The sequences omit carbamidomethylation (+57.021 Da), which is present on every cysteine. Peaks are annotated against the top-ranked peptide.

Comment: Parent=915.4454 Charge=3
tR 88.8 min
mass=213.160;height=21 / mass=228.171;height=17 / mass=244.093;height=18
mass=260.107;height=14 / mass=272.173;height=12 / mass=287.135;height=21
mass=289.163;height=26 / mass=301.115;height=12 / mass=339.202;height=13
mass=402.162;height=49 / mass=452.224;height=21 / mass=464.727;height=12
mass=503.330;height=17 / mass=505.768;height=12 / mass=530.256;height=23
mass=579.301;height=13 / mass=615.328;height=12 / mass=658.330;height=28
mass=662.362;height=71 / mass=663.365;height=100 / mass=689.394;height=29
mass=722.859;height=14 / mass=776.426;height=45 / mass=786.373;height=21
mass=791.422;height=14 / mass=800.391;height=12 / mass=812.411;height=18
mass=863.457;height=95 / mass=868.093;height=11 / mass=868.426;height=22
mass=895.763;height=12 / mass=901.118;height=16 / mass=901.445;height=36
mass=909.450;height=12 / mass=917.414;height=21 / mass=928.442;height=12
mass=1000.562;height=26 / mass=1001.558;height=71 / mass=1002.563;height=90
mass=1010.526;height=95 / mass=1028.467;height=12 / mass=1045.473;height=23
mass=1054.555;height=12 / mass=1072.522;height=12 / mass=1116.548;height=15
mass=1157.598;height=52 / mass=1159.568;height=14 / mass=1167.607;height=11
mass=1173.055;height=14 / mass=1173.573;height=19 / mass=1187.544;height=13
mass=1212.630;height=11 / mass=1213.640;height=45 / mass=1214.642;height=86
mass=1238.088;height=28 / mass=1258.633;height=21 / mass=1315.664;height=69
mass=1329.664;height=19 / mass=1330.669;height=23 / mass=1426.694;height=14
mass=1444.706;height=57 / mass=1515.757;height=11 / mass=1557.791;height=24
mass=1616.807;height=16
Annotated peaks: y8 = 863.457 | y9 = 1010.526 | y12 = 1315.664 | y13 = 1444.706 | y10 = 1157.598 | int(ENSA) = 402.162 | y7 = 776.426 | y6 = 689.394 | y12²⁺ = 658.330 | y14 = 1557.791 | b9²⁺ = 530.256 | y23³⁺ isotope = 868.426 | int(SAQ) = 287.135 | y11 = 1258.633 | y4 = 503.330 | y13-H2O = 1426.694 | y13²⁺ = 722.859 | y21²⁺ = 1173.055 | y10²⁺ = 579.301 | b10 = 1187.544 | b7 = 800.391 | parent-H2O³⁺ = 909.450 | b8²⁺ = 464.727 | b18²⁺ = 1028.467 | b8 = 928.442 | y9²⁺ = 505.768 | y19²⁺ = 1072.522 | y23³⁺ = 868.093
Candidate sequences:
- [Carbamyl]-VKENSAQQMQIEGTFFSSGETVKR (0.50)
Observed mass: 2743.314 Da

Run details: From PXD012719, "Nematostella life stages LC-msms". Sample species: Nematostella vectensis. Digestion: trypsin. How were the spectra acquired? On Q Exactive, using HCD.